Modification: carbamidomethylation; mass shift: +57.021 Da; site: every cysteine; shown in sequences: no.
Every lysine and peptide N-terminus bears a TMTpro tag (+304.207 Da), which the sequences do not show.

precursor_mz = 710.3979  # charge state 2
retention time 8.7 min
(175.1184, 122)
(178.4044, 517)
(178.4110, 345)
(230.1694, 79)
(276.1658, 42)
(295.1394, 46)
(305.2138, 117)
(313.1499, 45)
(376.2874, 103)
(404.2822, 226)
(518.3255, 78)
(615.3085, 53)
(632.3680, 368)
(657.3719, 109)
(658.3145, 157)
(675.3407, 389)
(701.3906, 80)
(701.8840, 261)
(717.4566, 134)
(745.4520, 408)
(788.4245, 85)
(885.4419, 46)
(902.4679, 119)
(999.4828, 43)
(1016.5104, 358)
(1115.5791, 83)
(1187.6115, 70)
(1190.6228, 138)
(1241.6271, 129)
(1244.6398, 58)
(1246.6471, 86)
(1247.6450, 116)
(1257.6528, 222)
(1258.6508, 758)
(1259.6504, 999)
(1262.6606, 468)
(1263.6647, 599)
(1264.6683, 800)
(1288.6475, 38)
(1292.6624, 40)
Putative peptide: VNNIPSQSTR (99%)
Modifications: only the fixed ones | Formula: C53[13C]7H103N17[15N]2O20 | Explained intensity: 36% | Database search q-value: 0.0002 | Source protein: Breast cancer type 1 susceptibility protein (BRCA1, P38398) | Residues: 1234-1243 | Order taken from the database: P5-S8
Ion assignments:
(175.1184, 122) = y_1+
(178.4044, 517) = ?
(178.4110, 345) = ?
(230.1694, 79) = ?
(276.1658, 42) = y_2+
(295.1394, 46) = int(PSQ-H2O)
(305.2138, 117) = intact tag
(313.1499, 45) = int(PSQ)
(376.2874, 103) = a_1+
(404.2822, 226) = b_1+
(518.3255, 78) = b_2+
(615.3085, 53) = ?
(632.3680, 368) = b_3+
(657.3719, 109) = ?
(658.3145, 157) = y_6-NH3+
(675.3407, 389) = y_6+
(701.3906, 80) = precursor-H2O++
(701.8840, 261) = precursor-NH3++
(717.4566, 134) = a_4+
(745.4520, 408) = b_4+
(788.4245, 85) = y_7+
(885.4419, 46) = y_8-NH3+
(902.4679, 119) = y_8+
(999.4828, 43) = y_9-NH3+
(1016.5104, 358) = y_9+
(1115.5791, 83) = ?
(1187.6115, 70) = ?
(1190.6228, 138) = ?
(1241.6271, 129) = ?
(1244.6398, 58) = ?
(1246.6471, 86) = ?
(1247.6450, 116) = ?
(1257.6528, 222) = ?
(1258.6508, 758) = ?
(1259.6504, 999) = ?
(1262.6606, 468) = ?
(1263.6647, 599) = ?
(1264.6683, 800) = ?
(1288.6475, 38) = ?
(1292.6624, 40) = ?

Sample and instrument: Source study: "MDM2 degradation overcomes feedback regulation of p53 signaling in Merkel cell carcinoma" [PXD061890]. Sample source (organism): Homo sapiens. Protease: trypsin. Instrument and fragmentation method: Orbitrap Fusion Lumos, HCD.